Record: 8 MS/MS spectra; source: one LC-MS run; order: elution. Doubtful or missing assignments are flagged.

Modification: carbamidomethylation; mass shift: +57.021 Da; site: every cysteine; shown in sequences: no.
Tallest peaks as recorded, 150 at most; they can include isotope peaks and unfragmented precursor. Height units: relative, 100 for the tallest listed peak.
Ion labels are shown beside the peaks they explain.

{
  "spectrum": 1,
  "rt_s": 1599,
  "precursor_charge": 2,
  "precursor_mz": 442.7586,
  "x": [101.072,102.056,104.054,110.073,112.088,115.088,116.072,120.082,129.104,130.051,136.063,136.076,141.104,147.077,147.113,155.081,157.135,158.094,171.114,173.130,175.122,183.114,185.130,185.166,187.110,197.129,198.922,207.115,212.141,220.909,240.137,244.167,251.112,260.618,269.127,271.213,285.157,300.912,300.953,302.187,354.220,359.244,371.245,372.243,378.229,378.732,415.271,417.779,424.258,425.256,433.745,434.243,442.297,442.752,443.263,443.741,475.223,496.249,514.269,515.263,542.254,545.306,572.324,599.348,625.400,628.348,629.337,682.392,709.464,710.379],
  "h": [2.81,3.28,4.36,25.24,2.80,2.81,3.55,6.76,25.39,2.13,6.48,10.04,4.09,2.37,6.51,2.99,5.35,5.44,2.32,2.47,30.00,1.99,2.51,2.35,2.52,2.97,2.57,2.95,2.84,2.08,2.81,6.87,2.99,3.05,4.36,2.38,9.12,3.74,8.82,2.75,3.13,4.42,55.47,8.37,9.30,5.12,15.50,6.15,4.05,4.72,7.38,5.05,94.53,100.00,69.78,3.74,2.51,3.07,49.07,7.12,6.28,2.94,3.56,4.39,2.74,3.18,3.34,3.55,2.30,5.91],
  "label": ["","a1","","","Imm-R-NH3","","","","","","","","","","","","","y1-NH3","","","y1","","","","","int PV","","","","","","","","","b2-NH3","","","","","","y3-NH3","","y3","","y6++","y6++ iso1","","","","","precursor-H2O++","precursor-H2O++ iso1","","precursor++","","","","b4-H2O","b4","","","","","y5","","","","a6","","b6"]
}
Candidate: ERIDPVR (prob. 45%)
Measured neutral mass: 883.503 Da

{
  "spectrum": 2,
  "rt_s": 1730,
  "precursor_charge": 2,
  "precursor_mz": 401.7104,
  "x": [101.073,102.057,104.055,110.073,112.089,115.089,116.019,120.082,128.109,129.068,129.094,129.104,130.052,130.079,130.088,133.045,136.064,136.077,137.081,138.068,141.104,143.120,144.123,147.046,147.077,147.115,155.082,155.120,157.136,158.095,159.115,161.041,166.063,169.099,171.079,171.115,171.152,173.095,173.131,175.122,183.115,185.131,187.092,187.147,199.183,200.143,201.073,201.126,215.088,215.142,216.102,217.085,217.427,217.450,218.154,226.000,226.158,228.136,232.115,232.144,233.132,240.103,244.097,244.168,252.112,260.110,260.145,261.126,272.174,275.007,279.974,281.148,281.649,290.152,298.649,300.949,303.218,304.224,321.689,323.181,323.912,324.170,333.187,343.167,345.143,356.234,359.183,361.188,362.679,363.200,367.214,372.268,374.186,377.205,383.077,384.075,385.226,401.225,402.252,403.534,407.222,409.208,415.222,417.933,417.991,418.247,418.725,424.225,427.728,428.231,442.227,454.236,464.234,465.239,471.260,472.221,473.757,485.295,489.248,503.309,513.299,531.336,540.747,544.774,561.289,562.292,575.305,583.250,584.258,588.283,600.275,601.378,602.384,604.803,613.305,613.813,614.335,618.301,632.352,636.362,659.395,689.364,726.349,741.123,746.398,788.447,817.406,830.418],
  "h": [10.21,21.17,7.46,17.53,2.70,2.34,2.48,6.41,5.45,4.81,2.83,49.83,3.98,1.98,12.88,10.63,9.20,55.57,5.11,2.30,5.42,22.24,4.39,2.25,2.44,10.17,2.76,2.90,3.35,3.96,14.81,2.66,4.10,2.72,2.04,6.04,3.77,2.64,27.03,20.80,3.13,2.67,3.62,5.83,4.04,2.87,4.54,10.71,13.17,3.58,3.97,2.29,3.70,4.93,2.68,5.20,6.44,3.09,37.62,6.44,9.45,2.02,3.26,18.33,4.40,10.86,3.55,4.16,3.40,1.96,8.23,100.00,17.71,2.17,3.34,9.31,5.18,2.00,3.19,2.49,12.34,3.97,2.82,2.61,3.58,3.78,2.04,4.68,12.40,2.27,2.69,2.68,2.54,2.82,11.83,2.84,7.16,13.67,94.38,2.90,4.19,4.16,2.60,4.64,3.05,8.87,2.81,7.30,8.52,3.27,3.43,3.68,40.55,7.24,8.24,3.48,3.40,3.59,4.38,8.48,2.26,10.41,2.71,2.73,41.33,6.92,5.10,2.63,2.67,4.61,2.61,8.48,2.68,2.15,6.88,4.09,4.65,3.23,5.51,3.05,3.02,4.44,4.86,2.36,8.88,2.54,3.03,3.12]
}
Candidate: no confident match
Measured neutral mass: 801.406 Da

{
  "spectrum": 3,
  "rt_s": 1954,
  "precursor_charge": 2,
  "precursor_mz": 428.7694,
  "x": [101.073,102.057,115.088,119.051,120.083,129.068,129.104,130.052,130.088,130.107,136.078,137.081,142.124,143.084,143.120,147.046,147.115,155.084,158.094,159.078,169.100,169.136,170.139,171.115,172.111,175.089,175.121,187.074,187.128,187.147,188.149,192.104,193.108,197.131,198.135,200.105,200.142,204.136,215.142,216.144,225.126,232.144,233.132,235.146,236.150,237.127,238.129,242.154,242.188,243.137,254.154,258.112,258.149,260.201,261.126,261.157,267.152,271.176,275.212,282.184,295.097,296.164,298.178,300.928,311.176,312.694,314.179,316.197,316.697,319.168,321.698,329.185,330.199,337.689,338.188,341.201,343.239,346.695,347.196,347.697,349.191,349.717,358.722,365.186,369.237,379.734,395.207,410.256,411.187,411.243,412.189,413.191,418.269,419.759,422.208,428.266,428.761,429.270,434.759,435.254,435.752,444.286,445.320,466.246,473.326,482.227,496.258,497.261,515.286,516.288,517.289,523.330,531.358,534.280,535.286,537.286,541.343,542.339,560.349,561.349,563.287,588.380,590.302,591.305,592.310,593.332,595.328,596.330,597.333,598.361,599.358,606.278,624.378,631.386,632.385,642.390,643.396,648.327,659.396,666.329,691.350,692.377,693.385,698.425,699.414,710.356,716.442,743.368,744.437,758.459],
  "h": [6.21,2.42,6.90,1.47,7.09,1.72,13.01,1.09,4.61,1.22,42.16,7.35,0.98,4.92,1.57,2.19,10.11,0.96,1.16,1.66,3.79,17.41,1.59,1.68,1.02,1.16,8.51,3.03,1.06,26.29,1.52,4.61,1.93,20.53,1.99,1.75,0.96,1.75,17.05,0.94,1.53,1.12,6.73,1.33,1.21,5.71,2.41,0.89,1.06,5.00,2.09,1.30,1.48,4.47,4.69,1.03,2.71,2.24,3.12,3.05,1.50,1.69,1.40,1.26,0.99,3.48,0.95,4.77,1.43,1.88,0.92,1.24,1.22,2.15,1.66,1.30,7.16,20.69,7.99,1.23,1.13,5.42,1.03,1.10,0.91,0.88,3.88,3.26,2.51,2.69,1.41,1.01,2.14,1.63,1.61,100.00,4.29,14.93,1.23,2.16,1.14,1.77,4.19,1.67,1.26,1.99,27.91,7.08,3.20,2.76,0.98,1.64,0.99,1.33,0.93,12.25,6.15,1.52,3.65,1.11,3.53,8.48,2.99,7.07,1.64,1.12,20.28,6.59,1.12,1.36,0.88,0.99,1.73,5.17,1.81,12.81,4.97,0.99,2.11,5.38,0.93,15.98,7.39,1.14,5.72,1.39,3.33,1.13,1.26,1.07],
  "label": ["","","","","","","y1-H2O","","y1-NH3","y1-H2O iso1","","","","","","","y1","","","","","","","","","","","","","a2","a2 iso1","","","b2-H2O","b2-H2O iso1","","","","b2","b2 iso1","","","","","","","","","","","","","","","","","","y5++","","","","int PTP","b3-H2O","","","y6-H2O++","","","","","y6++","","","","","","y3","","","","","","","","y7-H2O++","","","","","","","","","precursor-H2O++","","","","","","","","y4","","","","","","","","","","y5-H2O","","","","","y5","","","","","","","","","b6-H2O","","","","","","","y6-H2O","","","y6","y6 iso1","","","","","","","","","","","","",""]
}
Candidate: TLTPTPVK (prob. 80%)
Measured neutral mass: 855.524 Da

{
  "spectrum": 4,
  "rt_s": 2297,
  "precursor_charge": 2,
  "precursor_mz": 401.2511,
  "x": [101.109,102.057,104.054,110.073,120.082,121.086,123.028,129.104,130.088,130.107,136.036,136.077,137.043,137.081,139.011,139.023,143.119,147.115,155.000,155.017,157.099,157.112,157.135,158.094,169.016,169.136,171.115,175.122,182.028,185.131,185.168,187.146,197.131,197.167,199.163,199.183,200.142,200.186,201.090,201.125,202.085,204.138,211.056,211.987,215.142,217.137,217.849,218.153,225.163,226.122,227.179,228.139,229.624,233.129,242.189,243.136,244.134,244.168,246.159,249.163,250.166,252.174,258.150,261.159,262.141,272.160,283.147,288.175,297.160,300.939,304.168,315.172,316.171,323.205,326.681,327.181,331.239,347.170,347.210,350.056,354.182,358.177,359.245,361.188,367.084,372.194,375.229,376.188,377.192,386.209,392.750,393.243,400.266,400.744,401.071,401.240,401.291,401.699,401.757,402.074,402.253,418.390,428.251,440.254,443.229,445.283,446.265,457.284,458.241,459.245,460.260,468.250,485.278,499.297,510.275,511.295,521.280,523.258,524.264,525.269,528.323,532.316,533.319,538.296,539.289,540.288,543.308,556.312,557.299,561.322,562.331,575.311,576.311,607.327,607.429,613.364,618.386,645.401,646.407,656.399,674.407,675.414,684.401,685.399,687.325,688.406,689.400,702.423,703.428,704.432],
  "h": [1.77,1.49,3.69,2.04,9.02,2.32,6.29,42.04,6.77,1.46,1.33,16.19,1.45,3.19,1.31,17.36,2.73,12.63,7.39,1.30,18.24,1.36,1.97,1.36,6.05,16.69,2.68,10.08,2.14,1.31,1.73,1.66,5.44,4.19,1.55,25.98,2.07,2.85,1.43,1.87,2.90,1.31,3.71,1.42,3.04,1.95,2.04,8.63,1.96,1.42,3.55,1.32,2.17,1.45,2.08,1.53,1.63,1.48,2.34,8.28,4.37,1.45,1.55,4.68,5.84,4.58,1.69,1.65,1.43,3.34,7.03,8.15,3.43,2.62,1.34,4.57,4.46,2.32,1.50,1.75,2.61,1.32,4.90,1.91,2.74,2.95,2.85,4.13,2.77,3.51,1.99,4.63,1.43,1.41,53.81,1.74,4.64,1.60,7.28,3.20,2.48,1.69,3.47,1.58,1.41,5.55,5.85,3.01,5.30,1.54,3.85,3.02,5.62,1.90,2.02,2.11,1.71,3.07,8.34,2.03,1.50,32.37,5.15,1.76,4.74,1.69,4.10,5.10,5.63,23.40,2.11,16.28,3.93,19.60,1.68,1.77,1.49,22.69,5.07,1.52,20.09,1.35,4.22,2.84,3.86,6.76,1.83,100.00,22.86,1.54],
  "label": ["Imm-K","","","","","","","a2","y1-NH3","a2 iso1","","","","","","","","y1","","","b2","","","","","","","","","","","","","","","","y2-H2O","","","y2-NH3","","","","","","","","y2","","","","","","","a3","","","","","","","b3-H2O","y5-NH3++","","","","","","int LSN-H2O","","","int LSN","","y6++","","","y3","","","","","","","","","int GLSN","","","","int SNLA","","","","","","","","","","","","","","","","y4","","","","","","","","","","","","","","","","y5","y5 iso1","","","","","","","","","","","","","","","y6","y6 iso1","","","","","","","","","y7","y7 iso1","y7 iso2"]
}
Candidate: VGLSNLAK (prob. 99%)
Calculated mass: 800.4756 Da | Protein's organism: Carnobacterium maltaromaticum | Measured neutral mass: 800.488 Da | Order taken from the database: none

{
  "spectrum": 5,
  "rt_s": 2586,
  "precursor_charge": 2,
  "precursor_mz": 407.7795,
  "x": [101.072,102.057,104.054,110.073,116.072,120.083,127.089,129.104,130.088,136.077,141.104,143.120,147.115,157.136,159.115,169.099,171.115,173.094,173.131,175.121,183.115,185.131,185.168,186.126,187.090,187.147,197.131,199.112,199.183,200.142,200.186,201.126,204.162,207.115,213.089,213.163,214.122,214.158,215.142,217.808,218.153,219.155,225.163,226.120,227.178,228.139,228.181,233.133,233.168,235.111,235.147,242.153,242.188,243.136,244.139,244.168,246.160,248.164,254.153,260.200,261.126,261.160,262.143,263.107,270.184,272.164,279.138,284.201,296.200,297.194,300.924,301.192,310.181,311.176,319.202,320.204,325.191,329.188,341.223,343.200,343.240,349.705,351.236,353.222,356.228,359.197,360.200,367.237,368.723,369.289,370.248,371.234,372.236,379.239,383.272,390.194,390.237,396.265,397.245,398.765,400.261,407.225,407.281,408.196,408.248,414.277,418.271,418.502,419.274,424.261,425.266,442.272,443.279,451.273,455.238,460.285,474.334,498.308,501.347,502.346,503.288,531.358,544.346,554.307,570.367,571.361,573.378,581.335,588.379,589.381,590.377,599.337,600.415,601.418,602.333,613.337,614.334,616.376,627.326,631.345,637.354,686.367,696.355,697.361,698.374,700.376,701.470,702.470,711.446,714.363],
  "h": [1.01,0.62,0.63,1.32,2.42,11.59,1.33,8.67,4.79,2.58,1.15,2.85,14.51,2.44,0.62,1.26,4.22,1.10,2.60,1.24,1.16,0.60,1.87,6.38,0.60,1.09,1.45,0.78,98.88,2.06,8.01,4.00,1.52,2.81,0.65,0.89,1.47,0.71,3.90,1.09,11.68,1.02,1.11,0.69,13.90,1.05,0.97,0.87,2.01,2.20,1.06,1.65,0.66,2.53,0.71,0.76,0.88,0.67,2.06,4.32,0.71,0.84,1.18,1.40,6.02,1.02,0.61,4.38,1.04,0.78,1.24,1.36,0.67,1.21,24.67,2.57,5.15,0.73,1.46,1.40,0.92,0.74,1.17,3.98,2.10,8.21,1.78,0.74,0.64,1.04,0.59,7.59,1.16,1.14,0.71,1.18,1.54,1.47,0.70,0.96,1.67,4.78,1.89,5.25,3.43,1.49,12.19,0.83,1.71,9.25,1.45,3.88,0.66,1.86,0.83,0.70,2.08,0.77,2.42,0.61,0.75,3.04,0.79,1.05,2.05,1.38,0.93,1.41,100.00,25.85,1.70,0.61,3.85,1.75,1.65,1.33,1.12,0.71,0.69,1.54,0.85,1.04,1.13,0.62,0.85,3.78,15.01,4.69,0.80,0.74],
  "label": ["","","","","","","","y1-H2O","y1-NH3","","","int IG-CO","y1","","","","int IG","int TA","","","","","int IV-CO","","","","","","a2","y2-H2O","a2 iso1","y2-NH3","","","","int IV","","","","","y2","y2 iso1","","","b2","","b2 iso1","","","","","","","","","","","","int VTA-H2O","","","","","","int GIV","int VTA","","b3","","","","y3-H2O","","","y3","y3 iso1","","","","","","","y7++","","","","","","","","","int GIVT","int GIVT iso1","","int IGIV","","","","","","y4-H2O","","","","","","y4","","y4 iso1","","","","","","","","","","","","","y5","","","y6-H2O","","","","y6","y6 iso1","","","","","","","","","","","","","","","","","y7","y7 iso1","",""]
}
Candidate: LIGIVTAK (prob. 98%)
Calculated mass: 813.5324 Da | Measured neutral mass: 813.544 Da | Order taken from the database: none

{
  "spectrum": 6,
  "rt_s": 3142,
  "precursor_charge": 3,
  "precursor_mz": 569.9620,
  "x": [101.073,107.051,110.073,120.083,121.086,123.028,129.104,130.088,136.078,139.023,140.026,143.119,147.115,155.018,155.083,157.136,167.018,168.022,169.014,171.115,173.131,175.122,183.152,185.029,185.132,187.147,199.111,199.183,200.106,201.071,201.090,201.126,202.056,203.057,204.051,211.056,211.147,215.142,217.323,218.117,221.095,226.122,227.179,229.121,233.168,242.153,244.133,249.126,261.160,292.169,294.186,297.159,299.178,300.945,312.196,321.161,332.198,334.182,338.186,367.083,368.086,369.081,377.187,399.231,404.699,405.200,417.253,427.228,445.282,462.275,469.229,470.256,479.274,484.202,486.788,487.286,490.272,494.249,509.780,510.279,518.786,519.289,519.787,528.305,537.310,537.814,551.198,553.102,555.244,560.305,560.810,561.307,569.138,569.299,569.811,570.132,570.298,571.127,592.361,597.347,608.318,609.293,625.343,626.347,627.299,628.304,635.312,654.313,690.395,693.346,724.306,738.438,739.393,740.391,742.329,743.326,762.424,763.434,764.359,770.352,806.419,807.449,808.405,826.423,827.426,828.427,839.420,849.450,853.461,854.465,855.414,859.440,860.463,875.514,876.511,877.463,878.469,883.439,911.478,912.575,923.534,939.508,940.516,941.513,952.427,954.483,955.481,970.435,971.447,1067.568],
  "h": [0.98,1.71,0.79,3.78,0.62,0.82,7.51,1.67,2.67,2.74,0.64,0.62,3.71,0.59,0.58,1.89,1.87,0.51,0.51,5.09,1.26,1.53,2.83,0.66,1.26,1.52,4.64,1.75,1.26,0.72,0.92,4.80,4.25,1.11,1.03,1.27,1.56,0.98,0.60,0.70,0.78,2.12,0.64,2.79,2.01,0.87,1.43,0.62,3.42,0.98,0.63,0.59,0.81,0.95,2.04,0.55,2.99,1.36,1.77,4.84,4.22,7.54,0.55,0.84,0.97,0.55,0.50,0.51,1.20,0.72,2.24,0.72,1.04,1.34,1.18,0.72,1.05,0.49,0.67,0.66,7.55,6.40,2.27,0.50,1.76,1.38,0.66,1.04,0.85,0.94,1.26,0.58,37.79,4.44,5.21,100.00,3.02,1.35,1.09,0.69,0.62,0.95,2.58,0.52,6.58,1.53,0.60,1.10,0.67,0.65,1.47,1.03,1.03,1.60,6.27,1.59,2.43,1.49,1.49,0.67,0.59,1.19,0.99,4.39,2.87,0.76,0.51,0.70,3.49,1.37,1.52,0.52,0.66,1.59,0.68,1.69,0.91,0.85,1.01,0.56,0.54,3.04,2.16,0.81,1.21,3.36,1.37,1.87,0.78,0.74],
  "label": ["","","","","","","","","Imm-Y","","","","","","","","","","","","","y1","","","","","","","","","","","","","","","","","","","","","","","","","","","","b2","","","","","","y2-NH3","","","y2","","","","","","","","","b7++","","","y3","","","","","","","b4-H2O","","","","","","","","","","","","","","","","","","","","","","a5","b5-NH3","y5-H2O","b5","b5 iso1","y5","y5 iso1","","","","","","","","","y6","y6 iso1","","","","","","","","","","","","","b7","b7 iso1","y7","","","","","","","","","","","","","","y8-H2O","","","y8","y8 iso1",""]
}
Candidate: YKGYLIDLDGTMYR (prob. 99%)
Calculated mass: 1706.8338 Da | Measured neutral mass: 1706.864 Da | Order taken from the database: Y1-K2, G3-L5, G10-T11

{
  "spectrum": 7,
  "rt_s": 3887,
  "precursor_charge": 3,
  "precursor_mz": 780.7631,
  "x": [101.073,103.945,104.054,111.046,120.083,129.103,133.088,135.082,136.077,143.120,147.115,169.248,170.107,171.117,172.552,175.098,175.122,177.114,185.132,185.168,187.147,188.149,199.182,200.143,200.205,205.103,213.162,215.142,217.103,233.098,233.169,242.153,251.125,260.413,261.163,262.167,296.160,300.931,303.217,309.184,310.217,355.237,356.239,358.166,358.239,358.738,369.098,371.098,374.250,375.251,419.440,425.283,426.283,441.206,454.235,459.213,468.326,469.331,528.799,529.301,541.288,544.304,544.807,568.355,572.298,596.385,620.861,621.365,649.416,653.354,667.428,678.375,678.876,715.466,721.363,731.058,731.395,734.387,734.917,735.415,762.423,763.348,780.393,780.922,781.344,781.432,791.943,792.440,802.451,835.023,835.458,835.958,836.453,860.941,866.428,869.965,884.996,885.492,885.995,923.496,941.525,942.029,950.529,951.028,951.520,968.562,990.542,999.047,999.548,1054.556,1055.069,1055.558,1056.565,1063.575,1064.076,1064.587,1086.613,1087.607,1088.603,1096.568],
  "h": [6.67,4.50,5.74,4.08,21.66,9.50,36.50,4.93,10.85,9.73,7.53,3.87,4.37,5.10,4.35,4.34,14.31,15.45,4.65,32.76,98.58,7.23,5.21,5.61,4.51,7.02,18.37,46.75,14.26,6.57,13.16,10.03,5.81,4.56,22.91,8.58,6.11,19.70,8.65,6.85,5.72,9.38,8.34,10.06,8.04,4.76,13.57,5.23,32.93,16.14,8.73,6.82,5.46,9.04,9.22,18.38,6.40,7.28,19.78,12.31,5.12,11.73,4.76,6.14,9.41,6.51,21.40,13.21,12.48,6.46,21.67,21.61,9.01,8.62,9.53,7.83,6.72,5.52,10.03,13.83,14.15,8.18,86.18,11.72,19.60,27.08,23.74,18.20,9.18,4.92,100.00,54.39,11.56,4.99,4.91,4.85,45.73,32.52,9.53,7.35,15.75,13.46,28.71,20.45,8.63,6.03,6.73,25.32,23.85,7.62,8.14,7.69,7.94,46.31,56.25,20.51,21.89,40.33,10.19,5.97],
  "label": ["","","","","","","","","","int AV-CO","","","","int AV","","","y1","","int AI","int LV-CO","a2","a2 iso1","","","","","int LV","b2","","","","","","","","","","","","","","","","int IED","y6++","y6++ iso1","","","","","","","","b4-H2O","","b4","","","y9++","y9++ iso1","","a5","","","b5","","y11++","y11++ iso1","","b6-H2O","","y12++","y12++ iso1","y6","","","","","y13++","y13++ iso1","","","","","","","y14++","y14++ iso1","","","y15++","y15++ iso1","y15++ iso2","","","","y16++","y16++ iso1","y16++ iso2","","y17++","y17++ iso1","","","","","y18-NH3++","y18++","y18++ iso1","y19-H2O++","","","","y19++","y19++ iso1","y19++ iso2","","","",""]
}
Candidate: TIEDLVSNLDAIPEDIRTAVR (prob. 99%)
Calculated mass: 2339.2333 Da | Measured neutral mass: 2339.267 Da | Order taken from the database: T1-I2, A11-I12, P13-D15, I16-V20

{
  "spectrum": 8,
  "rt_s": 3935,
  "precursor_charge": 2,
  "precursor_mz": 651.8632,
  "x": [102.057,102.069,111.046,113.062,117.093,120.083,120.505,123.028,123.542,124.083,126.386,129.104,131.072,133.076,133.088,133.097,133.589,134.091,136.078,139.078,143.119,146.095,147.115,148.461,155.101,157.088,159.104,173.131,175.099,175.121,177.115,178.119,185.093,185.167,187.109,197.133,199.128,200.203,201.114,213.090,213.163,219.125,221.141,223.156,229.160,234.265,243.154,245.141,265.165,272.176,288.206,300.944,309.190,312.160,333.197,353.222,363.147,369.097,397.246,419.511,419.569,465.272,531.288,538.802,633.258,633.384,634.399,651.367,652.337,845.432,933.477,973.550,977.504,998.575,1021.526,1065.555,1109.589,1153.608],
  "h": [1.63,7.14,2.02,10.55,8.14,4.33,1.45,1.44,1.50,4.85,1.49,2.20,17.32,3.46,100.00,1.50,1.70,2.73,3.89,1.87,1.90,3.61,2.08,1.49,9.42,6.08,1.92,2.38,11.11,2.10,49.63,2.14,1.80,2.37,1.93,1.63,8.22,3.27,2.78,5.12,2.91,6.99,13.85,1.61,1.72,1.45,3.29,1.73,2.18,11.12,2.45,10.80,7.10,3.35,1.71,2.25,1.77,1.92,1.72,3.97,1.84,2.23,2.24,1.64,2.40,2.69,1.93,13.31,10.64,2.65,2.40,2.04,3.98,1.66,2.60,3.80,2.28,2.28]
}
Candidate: unknown
Measured neutral mass: 1301.712 Da

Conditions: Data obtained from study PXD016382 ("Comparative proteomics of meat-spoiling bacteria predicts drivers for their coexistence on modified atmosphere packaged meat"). Conditions of this sample: material: bacterial cells; medium: meat simulation medium; time: exponential growth phase. Cleavage enzyme: trypsin. Measured on Q Exactive HF-X (HCD).